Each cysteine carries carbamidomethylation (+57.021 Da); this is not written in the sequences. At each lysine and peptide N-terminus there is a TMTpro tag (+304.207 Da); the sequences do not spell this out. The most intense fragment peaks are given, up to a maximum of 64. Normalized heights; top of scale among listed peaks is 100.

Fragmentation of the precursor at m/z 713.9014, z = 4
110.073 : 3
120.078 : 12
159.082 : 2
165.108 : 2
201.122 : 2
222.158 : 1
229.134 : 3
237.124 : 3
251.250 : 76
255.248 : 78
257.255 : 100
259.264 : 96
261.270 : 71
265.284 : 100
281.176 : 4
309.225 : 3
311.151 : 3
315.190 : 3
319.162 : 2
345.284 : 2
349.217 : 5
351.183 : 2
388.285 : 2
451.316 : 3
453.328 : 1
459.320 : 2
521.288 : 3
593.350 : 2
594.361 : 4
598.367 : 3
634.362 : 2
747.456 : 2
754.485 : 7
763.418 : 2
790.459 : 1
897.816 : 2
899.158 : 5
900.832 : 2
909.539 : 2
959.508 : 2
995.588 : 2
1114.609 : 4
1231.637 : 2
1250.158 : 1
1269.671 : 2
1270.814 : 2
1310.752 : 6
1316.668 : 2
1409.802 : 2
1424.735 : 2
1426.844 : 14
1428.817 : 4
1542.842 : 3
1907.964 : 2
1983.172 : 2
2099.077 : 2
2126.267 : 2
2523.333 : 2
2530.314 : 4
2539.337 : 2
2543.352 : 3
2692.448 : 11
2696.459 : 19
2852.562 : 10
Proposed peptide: TDLEKDIISDTSGDFRK
ID confidence: 90%
Not ruled out: none
PTMs: only the fixed ones; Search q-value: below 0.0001; Residues whose order the peaks leave open: T1-D2, S9-D10, T11-D14, F15-R16
What each peak is: 120.078 imm F | 451.316 y1+ | 521.288 b2+ | 598.367 b5++ | 634.362 b3+ | 754.485 y3+ | 763.418 b4+ | 1114.609 y7+ | 1310.752 b6+ | 1316.668 y9+ | 1542.842 y11+ | 2099.077 b14+ | 2852.562 precursor+

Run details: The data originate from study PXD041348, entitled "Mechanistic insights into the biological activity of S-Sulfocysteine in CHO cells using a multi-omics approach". Sample from Cricetulus griseus. Conditions of this sample: run type: fraction series; strain: CHO-K1 GS; material: cells; extract: tryptic peptides, high pH reversed-phase fraction; fraction: fraction 3. Cleavage enzyme: trypsin. Source instrument: timsTOF Pro.